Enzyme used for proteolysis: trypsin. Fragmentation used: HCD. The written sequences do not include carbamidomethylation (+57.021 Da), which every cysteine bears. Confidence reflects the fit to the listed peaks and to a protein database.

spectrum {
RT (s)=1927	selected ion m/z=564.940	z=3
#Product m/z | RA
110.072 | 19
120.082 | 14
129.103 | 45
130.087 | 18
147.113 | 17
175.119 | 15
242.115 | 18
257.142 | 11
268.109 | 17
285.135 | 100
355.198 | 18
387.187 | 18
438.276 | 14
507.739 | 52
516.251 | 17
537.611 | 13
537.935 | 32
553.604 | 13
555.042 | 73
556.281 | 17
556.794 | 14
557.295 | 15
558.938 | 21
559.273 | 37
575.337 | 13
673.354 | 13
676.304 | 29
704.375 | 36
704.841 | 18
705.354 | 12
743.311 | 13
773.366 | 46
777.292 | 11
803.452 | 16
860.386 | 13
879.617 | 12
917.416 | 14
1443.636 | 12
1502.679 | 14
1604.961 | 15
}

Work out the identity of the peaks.
m/z 147.113: y1
m/z 438.276: y3
m/z 575.337: y4
m/z 704.375: y5
m/z 803.452: y6
m/z 704.841: y11++
m/z 773.366: y12++
m/z 285.135: b2
m/z 777.292: b6
m/z 129.103: y1-H2O
m/z 130.087: y1-NH3
m/z 257.142: a2
m/z 558.938: precursor-H2O+++
m/z 559.273: precursor-NH3+++
m/z 110.072: Imm-H
m/z 120.082: Imm-F

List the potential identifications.
FHTM[+15.9949]DELVEHYKK, 0.99

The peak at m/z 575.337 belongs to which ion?
The peak at m/z 575.337 is assigned to y4, which represents the last 4 residues (HYKK), charge 1+.

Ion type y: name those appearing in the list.
y1, y3, y4, y5, y6, y11 and y12.